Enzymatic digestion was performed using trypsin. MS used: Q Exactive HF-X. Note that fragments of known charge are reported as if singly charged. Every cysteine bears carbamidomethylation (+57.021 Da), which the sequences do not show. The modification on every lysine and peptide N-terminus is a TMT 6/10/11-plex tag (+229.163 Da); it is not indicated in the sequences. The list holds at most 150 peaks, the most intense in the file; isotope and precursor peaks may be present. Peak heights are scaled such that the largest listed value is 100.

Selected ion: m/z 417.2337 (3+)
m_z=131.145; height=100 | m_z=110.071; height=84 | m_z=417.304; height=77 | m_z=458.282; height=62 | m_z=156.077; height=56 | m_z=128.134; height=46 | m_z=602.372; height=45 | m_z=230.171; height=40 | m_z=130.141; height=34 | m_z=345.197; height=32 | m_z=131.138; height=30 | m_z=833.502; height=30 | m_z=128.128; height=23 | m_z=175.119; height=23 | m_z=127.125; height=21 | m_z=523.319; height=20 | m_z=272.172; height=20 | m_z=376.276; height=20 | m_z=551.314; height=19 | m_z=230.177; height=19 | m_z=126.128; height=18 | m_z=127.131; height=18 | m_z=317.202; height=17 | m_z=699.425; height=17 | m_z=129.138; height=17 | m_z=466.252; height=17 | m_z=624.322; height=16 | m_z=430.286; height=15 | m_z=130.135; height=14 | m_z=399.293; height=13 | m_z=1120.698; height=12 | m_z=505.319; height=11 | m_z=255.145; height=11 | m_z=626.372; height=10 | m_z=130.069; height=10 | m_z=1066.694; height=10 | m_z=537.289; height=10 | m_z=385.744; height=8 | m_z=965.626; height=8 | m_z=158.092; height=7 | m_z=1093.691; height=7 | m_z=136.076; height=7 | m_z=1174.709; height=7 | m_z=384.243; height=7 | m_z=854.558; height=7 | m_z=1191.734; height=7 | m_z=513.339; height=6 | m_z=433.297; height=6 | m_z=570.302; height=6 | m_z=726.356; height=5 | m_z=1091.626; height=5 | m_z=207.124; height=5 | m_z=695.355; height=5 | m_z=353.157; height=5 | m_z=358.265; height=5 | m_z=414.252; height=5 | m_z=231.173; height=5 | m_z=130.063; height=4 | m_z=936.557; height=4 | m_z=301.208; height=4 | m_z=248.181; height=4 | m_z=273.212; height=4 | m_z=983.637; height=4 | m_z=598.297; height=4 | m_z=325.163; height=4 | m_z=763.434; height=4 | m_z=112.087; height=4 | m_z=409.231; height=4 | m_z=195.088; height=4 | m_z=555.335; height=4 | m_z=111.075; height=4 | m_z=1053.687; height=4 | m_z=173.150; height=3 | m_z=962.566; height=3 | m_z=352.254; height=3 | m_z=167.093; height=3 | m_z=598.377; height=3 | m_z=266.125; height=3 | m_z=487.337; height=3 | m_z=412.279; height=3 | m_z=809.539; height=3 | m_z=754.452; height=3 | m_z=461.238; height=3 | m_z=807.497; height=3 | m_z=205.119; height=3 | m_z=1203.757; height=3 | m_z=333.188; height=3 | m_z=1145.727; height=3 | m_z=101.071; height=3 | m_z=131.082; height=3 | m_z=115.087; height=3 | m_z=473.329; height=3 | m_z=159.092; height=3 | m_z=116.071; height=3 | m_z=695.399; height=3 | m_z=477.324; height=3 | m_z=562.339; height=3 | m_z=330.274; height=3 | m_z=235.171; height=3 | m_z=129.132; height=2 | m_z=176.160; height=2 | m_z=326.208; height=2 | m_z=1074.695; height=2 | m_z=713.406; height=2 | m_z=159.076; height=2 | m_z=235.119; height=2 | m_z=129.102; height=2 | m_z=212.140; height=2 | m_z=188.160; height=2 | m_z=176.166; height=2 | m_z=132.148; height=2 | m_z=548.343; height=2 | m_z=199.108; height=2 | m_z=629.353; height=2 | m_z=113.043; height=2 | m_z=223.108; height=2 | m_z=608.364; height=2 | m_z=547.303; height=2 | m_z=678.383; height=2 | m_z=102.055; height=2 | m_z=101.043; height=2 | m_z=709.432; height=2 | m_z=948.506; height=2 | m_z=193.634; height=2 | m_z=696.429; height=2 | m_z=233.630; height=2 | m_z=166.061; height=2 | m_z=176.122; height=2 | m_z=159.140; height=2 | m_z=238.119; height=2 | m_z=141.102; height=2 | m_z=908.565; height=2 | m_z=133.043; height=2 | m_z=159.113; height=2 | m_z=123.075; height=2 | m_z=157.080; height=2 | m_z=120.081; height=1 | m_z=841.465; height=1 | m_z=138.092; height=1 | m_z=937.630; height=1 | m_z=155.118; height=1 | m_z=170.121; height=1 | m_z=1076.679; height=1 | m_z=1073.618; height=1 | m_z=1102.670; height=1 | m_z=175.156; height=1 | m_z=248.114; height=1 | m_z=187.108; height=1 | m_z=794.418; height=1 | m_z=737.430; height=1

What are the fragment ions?
175.119  y1 +R
272.172  y2 +P
409.231  y3 +H
205.119  y3++
466.252  y4 +G
233.630  y4++
537.289  y5 +A
624.322  y6 +S
695.355  y7 +A
345.197  b1 +D
458.282  b2 +L
555.335  b3 +P
626.372  b4 +A
713.406  b5 +S
841.465  b7 +AG
158.092  y1-NH3
255.145  y2-NH3
608.364  b4-H2O
695.399  b5-H2O
317.202  a1
430.286  a2
598.377  a4
266.125  internal AGH
353.157  internal SAGH
110.071  imm. H
112.087  imm. R-NH3
230.171  tag ion
126.128  reporter
127.125  reporter
127.131  reporter
128.128  reporter
128.134  reporter
129.132  reporter
129.138  reporter
130.135  reporter
130.141  reporter
131.138  reporter
131.145  reporter
111.075  imm. H M+1
132.148  reporter M+1
176.122  y1 M+1
231.173  tag ion M+1

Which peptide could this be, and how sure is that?
1. DLPASAGHPR - 99%

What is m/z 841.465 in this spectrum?
The ion at m/z 841.465 is b7, corresponding to the first 7 residues (DLPASAG), charge 1+.